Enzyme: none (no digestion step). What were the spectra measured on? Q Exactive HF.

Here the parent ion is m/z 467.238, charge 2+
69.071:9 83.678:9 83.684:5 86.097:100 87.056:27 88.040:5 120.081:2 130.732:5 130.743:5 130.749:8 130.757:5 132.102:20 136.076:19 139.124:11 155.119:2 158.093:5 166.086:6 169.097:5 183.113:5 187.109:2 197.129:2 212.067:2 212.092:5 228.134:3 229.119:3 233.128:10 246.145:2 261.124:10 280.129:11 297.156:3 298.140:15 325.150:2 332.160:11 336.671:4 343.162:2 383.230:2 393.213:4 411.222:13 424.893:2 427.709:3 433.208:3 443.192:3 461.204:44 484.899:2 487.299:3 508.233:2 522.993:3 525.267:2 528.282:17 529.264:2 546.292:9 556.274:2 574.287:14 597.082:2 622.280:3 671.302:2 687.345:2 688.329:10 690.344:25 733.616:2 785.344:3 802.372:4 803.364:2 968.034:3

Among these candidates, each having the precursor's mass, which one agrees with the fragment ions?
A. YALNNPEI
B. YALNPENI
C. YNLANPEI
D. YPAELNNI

D, sequence YPAELNNI. Match counts for b and y ions: 2 for A, 4 for B, 2 for C and 8 for D.

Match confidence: 99%
Peak annotations: 86.097 = immonium L/I; 87.056 = immonium N; 132.102 = y1; 136.076 = immonium Y; 169.097 = PA internal; 228.134 = y2-H2O; 229.119 = y2-NH3; 233.128 = a2; 246.145 = y2; 261.124 = b2; 280.129 = PAE-H2O internal; 298.140 = PAE internal; 332.160 = b3; 343.162 = y3-NH3; 411.222 = PAEL internal; 433.208 = a4; 443.192 = b4-H2O; 461.204 = b4; 525.267 = PAELN internal; 546.292 = a5; 556.274 = b5-H2O; 574.287 = b5; 671.302 = b6-NH3; 688.329 = b6; 785.344 = b7-NH3; 802.372 = b7